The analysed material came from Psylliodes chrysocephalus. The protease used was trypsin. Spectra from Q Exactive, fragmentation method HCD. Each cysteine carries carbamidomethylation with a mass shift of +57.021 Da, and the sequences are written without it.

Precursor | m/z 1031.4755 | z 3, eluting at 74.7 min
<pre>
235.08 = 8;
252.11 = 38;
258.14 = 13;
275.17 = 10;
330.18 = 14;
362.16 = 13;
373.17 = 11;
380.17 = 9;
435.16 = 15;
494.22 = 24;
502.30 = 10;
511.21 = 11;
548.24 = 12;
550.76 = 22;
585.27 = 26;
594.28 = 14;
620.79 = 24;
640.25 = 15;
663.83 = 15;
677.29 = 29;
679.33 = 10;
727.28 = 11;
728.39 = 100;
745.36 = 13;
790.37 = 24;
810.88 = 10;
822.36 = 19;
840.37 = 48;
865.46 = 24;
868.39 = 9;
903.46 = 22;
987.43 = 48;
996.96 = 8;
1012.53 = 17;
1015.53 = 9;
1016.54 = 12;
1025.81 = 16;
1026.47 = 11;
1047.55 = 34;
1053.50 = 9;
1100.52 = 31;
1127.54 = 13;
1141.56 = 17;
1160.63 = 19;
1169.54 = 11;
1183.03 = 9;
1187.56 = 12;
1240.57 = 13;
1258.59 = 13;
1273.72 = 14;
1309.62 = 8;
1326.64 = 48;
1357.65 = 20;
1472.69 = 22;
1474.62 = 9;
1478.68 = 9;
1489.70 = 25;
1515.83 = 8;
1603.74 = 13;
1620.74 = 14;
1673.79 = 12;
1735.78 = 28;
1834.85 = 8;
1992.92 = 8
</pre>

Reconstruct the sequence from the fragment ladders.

The 3+ precursor at m/z 1031.4755 corresponds to a neutral mass of 3091.405 Da.

Reading from the C-terminal end, the y series starts at water plus a proton (19.018):
y2 275.17: +256.15 = a mass that would fit K + Q
y4 502.30: +227.13 = a mass that would fit A + R, or L/I + N, or Q + V
y6 728.39: +226.09 = a mass that would fit E + P
y7 865.46: +137.07 = H
y8 1012.53: +147.07 = F
y9 1141.56: +129.03 = E
y11 1326.64: +185.08 = a mass that would fit A + N, or G + Q
y12 1489.70: +163.06 = Y
y13 1620.74: +131.04 = M
y14 1735.78: +115.04 = D
y15 1834.85: +99.07 = V
y17 1992.92: +158.07 = a mass that would fit A + S, or G + T
Difference between MH+ and the last y ion: 1099.49 = a stretch that the mass alone does not identify

From the N-terminus, the b series, with one proton (1.007) as its origin:
b2 252.11: +251.10 = a mass that would fit H + N
b3 380.17: +128.06 = Q
b4 511.21: +131.04 = M
b5 640.25: +129.04 = E
b6 727.28: +87.03 = S
b7 840.37: +113.09 = L/I
b8 987.43: +147.06 = F
b9 1100.52: +113.09 = L/I
b10 1187.56: +87.04 = S
b11 1258.59: +71.03 = A
b12 1357.65: +99.06 = V
b13 1472.69: +115.04 = D
b14 1603.74: +131.05 = M

These steps get as far as [gap 251.10]QMESLFLSAVDMY[gap 185.08]EFH[gap 226.09][gap 227.13][gap 256.15], leaving the gaps open. Each L may be isoleucine.

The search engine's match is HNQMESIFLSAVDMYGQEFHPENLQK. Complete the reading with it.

- HN: calculated 251.102, observed 251.10
- GQ: calculated 185.080, observed 185.08
- PE: calculated 226.095, observed 226.09
- NL: calculated 227.127, observed 227.13
- QK: calculated 256.154, observed 256.15
Its calculated mass is 3091.417 Da, and the precursor gives 3091.405.

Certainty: confident
Peaks accounted for: 235.08 (b2-NH3), 252.11 (b2), 258.14 (y2-NH3), 275.17 (y2), 362.16 (b3-H2O), 373.17 (internal-SAVD), 380.17 (b3), 494.22 (b8(2+)), 502.30 (y4), 511.21 (b4), 550.76 (b9(2+)), 585.27 (b10-H2O(2+)), 594.28 (b10(2+)), 620.79 (b11-H2O(2+)), 640.25 (b5), 663.83 (y11(2+)), 679.33 (b12(2+)), 727.28 (b6), 728.39 (y6), 745.36 (y12(2+)), 810.88 (y13(2+)), 822.36 (b7-H2O), 840.37 (b7), 865.46 (y7), 868.39 (y14(2+)), 987.43 (b8), 996.96 (y17(2+)), 1012.53 (y8), 1025.81 (precursor-NH3(3+)), 1053.50 (y18(2+)), 1100.52 (b9), 1141.56 (y9), 1169.54 (b10-H2O), 1183.03 (b20(2+)), 1187.56 (b10), 1240.57 (b11-H2O), 1258.59 (b11), 1309.62 (y11-NH3), 1326.64 (y11), 1357.65 (b12), 1472.69 (b13), 1489.70 (y12), 1603.74 (b14), 1620.74 (y13), 1735.78 (y14), 1834.85 (y15), 1992.92 (y17)